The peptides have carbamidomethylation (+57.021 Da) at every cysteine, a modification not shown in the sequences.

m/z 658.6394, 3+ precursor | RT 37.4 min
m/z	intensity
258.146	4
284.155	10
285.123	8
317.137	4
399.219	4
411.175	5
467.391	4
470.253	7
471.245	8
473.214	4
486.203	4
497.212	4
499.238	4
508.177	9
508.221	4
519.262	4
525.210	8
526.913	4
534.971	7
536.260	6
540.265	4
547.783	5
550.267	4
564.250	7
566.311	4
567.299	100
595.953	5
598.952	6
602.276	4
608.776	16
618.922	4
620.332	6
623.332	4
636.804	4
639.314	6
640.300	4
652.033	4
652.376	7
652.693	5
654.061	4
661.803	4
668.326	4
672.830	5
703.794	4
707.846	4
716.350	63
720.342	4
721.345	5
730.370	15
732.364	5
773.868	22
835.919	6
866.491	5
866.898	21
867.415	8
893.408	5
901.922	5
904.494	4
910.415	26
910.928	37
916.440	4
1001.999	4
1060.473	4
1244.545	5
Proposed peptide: GPSWDPFRDWYPAHSR
Confidence in the match: 0.99
Share of listed intensity explained: 51%; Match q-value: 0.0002
Assignments: 284.155 y5 2+ | 470.253 y4 | 525.210 b5-H2O | 550.267 y5-NH3 | 567.299 y5 | 707.846 y11-NH3 2+ | 716.350 y11 2+ | 730.370 y6 | 773.868 y12 2+ | 866.898 y13 2+ | 901.922 y14-NH3 2+ | 910.415 y14 2+ | 916.440 y7 | 1244.545 b10

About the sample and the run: The analysed material came from Ovis aries. Proteolysis: trypsin. Data acquired on timsTOF Pro.